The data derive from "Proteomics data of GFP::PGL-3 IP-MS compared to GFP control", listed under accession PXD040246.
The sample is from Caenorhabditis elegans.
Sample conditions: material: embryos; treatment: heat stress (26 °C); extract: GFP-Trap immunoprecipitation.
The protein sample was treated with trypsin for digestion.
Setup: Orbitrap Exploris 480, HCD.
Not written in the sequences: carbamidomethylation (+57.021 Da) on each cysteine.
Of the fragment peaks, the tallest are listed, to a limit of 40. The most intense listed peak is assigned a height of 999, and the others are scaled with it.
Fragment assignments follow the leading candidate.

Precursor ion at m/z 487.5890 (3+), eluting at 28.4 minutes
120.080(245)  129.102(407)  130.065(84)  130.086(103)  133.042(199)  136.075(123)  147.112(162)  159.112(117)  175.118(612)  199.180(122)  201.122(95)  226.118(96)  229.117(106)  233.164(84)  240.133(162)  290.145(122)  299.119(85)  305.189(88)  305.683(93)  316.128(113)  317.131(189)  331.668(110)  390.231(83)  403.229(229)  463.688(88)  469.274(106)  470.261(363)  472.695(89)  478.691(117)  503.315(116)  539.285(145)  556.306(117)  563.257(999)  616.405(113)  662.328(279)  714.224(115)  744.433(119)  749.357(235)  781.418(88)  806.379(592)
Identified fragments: 563.26 y4, 175.12 y1, 806.38 y7, 662.33 y5, 120.08 b2-H2O 2+, 749.36 y6, 403.23 y3, 133.04 imm(C(cam)), 240.13 b2-NH3, 539.29 b5-NH3, 290.15 y2, 556.31 b5, 331.67 y5 2+, 229.12 internal-LD, 201.12 internal-LD-CO, 781.42 b8-H2O
Candidate: QKGELVGSVCLDR (firm)
Modifications: only the fixed ones
Chemical formula: C60H105N19O21S
Error: -0.1 ppm
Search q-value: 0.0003
Species: Caenorhabditis elegans
Observed mass: 1459.745 Da